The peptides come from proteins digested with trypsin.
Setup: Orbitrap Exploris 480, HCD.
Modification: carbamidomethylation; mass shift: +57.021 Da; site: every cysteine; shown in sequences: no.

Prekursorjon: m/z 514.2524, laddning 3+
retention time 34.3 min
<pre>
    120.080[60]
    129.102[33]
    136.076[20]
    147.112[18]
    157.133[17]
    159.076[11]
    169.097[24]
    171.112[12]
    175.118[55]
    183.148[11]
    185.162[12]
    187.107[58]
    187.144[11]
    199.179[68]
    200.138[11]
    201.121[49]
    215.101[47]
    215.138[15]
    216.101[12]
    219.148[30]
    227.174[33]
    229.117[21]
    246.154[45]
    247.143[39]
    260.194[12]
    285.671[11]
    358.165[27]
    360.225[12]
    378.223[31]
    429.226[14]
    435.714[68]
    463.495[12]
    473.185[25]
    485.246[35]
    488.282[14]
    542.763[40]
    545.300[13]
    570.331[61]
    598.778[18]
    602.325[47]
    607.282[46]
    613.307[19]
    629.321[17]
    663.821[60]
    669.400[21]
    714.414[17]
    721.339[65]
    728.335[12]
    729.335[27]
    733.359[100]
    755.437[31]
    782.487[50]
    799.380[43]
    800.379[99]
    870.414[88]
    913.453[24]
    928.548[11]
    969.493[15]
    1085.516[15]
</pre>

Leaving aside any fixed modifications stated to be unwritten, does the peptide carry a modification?
No, none.

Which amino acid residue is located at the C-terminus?
R, arginine.

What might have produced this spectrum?
- VDLEDVHMNIEAR (99%)

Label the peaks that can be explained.
175.118 (y1) | 246.154 (y2) | 488.282 (y4) | 602.325 (y5) | 733.359 (y6) | 870.414 (y7) | 435.714 (y7^2) | 969.493 (y8) | 485.246 (y8^2) | 542.763 (y9^2) | 607.282 (y10^2) | 663.821 (y11^2) | 721.339 (y12^2) | 215.101 (b2) | 358.165 (y3-NH3) | 598.778 (y10-NH3^2) | 187.107 (a2) | 201.121 (internal DL-CO) | 229.117 (internal DL) | 473.185 (internal DLED)

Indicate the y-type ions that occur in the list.
y1, y2, y4, y5, y6, y7, y8, y9, y10, y11 and y12.